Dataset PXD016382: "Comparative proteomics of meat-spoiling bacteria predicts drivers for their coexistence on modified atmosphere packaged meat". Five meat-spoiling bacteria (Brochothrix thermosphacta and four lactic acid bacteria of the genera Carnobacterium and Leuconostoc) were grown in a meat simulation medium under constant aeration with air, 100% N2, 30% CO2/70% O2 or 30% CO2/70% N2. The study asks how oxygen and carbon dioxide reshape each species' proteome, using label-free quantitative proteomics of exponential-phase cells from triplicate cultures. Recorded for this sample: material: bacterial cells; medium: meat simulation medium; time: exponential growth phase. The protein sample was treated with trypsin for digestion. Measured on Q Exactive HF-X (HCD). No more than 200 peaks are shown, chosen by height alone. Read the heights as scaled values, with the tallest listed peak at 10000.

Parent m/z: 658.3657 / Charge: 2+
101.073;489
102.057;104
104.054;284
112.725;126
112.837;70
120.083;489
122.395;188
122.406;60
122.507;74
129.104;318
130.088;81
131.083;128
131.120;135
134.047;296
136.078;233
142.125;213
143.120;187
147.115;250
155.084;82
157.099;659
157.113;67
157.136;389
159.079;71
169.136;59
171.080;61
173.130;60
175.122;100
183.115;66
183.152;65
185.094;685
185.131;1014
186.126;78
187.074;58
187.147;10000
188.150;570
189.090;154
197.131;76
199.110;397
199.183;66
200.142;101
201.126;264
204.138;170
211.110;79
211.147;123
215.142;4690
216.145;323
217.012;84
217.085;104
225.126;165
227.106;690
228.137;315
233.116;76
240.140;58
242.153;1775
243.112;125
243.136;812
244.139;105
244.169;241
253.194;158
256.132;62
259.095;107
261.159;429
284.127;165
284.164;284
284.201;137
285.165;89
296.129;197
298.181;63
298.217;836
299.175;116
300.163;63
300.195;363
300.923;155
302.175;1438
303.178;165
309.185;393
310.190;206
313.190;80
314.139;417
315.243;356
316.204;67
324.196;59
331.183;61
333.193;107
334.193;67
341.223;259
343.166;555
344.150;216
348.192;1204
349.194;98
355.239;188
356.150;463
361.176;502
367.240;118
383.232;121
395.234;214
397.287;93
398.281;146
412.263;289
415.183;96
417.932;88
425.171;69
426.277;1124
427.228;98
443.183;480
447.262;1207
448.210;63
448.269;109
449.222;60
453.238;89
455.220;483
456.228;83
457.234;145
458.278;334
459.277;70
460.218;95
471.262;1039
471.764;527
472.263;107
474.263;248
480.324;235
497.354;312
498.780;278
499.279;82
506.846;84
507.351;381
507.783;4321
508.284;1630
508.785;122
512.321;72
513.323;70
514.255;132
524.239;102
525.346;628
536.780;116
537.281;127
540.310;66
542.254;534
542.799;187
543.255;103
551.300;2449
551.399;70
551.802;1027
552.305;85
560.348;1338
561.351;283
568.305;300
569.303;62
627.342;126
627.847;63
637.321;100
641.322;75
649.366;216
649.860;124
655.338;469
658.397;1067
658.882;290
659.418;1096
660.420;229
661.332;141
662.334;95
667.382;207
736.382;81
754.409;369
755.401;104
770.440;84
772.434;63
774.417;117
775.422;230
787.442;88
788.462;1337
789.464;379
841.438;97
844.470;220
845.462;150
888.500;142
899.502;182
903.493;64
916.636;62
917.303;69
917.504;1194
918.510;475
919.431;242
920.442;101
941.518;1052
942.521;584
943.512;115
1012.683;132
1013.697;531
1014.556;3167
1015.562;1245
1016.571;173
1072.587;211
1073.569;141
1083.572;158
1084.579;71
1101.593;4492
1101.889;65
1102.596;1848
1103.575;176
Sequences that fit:
- TISPEEVIVSGGK: 99%
Modifications: none | Molecular formula: C57H98N14O21 | Explained intensity: 61% | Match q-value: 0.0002 | Source protein: Pyrroline-5-carboxylate reductase (proC, A0A7Z8G4W7) | Protein's organism: Carnobacterium divergens | Stretches of unproven order: T1-I2, E6-V7
Peak identities:
- a2, 187.15
- b2, 215.14
- y11, 1101.59
- y10^2, 507.78
- y10, 1014.56
- y11^2, 551.30
- y11 iso1, 1102.60
- y10^2 iso1, 508.28
- b3, 302.18
- y6, 560.35
- y8, 788.46
- y5, 447.26
- y4, 348.19
- y9, 917.50
- y11^2 iso1, 551.80
- int. PE, 227.11
- int. SP, 185.09
- int. SP-CO, 157.10
- a2 iso1, 188.15
- int. PEEV, 455.22
- int. SPEE, 443.18
- y9 iso1, 918.51
- int. PEE, 356.15
- y3, 261.16
- int. SPE, 314.14
- int. PE-CO, 199.11
- y8 iso1, 789.46
- int. IVS, 300.20
- b2 iso1, 216.15
- y1-H2O, 129.10
- int. PEEVI, 568.31
- b3-H2O, 284.16
- y6 iso1, 561.35
- y10-H2O^2, 498.78
- int. IS, 201.13
- y1, 147.12
- precursor-H2O^2, 649.37
- int. SPE-H2O, 296.13
- y9-H2O, 899.50
- y2, 204.14
- b3 iso1, 303.18
- precursor-NH3^2, 649.86
- y10^2 iso2, 508.79
- y5 iso1, 448.27
- int. EE, 259.10
- imm(E), 102.06
- y4 iso1, 349.19
- int. ISPE, 427.23
- b3-H2O iso1, 285.17
- y11^2 iso2, 552.31
- y10-H2O^2 iso1, 499.28
- y1-NH3, 130.09
- y2-H2O, 186.13
- b2-H2O, 197.13
- int. IS-H2O, 183.12
- int. ISP, 298.18
- int. PEEVI iso1, 569.30
- int. IS-CO, 173.13
Likely also present: ALNQLINVDGTR/2 at m/z 657.37, with y1 175.12, b2 185.13, b3 299.18, y3 333.19, y6 661.33, y7 774.42, y9 1015.56